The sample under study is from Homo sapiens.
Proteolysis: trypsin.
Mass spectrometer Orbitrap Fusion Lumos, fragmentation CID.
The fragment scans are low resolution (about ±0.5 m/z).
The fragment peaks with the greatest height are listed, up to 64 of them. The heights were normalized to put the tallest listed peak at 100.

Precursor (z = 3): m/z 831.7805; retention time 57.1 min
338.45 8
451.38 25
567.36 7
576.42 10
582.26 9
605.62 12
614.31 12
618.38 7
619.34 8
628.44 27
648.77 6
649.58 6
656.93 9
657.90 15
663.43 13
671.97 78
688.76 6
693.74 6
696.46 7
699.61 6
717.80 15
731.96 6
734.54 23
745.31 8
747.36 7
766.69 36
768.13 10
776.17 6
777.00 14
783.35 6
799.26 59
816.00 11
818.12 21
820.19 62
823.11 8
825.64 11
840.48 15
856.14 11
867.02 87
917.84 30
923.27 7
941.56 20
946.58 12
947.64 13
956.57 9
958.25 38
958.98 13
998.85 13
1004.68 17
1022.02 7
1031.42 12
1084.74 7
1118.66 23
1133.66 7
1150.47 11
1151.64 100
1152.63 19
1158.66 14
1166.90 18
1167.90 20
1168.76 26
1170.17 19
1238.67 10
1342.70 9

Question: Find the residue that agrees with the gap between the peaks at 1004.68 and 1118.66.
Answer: Here the gap is 113.98, a match for asparagine (N) with its residue mass of 114.04.

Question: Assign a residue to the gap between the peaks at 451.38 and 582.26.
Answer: The gap equals 130.88 and corresponds to methionine (M), which has a residue mass of 131.04.

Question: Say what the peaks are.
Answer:
1151.64: y8
671.97: b9^2
628.44: b8^2
451.38: y1
1118.66: b7
941.56: y6
1152.63: y8 isotope
1004.68: b6
840.48: y5
777.00: b11^2
947.64: b15-H2O^2
856.14: b13^2
576.42: y8^2
1238.67: y9
768.13: b11-H2O^2
956.57: b15^2
1342.70: b9
582.26: y2
745.31: y11^2
747.36: b4
1133.66: y8-H2O
1022.02: b16^2
618.38: b3
567.36: y8-H2O^2
696.46: y3
783.35: y4
688.76: y10^2

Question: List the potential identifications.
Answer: [+304.2071]-SLLEQENHSPLTGSNMK[+304.2071]
Estimated confidence: 0.99

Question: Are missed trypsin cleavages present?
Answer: Missed cleavages: none.